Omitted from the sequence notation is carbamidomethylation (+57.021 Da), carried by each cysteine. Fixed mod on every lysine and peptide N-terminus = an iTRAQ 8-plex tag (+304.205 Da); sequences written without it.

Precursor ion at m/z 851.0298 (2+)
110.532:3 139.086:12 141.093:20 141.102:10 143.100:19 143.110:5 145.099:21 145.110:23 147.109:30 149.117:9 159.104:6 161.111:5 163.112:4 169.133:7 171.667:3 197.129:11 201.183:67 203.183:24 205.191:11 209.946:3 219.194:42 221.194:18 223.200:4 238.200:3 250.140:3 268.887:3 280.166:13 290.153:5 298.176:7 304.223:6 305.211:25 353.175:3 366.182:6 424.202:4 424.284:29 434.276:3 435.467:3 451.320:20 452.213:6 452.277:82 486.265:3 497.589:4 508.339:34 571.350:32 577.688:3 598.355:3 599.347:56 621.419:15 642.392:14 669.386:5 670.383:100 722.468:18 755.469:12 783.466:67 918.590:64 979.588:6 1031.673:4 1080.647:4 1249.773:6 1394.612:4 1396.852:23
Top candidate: FFALPVTLGK
Match confidence: 0.99
PTMs: only the fixed ones; Theoretical neutral mass: 1700.0486 Da; Matched intensity: 59%; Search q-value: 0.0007; Precursor neutral mass: 1700.045 Da; Residues whose order the peaks leave open: P5-V6
Peak identities:
mz,ion
670.383,b(3)
452.277,b(1)
783.466,b(4)
918.590,y(6)
599.347,b(2)
508.339,y(2)
571.350,a(2)
424.284,a(1)
305.211,cleaved tag
451.320,y(1)
722.468,y(4)
621.419,y(3)
642.392,a(3)
280.166,internal PVT-18
755.469,a(4)
197.129,internal PV
298.176,internal PVT
169.133,internal PV-28
979.588,b(6)
1249.773,y(9)
1031.673,y(7)

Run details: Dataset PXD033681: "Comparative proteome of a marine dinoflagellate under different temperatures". Origin (species): Prorocentrum donghaiense. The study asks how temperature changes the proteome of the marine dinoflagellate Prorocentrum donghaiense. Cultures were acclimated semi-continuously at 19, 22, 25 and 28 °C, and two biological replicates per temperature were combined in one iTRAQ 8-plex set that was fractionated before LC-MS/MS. Trizol protein extraction, reduction/alkylation, trypsin digestion, C18 desalting, iTRAQ 8-plex labelling, high-pH reversed-phase fractionation, nano-LC-MS/MS on a Q Exactive. Conditions of this sample: material: cells; medium: K medium in filtered seawater (30 psu); itraq mix: 19, 22, 25 and 28 °C, two biological replicates each. Enzyme used for proteolysis: trypsin. Instrument and fragmentation method: Q Exactive, HCD.